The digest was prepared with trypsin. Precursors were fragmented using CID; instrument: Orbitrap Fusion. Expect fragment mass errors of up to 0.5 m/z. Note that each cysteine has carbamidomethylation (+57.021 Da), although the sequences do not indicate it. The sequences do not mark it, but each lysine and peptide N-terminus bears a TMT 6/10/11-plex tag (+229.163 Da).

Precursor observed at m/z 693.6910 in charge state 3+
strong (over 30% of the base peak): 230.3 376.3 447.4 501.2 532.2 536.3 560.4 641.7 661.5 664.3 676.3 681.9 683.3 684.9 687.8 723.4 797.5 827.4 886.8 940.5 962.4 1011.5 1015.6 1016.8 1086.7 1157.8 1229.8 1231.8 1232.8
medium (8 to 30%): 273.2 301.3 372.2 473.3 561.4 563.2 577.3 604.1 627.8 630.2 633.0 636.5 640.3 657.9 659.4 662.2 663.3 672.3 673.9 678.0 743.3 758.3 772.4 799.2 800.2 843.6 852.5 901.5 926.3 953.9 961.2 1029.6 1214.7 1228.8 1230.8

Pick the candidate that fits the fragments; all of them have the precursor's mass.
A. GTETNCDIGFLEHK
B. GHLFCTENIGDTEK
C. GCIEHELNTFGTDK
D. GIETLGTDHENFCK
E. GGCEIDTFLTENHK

GIETLGTDHENFCK, option D.

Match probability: 0.99
Fragment annotation: 372.2 = a2+ or b5++ | 376.3 = y1+ | 536.3 = y2+ | 577.3 = b9++ | 633.0 = b10-H2O++ | 640.3 = y8++ | 641.7 = b10++ | 683.3 = y3+ | 687.8 = precursor-H2O+++ | 772.4 = b12++ | 797.5 = y4+ | 843.6 = b13-H2O++ | 852.5 = b13++ | 901.5 = b7+